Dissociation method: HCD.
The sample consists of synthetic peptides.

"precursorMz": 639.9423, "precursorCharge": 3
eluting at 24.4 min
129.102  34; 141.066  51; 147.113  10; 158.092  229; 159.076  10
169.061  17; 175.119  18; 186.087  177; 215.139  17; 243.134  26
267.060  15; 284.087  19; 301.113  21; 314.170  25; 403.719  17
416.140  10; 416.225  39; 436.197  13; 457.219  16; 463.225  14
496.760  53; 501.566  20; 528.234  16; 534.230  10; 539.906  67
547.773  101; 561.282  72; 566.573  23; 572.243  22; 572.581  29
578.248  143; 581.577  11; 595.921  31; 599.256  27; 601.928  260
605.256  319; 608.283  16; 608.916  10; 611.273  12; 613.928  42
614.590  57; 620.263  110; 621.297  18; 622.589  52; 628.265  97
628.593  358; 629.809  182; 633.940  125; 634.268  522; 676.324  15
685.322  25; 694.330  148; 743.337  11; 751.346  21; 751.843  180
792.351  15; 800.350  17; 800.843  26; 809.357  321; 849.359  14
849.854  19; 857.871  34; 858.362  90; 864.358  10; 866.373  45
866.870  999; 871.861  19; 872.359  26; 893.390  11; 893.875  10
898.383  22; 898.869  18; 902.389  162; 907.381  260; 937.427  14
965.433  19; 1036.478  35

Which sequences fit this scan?
NADDDEHEWITRTC[+57.0215]R
Certainty: 0.99

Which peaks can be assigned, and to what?
866.870	y13^2+
634.268	prec-NH3^3+
809.357	y12^2+
601.928	y14^3+
158.092	a2
629.809	y9^2+
751.843	y11^2+
186.087	b2
902.389	y14^2+
694.330	y10^2+
578.248	y13^3+
633.940	prec-H2O^3+
858.362	y13-NH3^2+
561.282	y8^2+
539.906	y12^3+
496.760	y7^2+
857.871	y13-H2O^2+
800.843	y12-NH3^2+
872.359	b14^2+
685.322	y10-H2O^2+
301.113	b3
284.087	b3-NH3
621.297	y9-NH3^2+
175.119	y1
169.061	b2-NH3
403.719	y6^2+
215.139	internal-IT
800.350	y12-H2O^2+
676.324	y5-NH3
436.197	y3
743.337	y11-NH3^2+
893.390	y14-H2O^2+
416.140	b4
893.875	y14-NH3^2+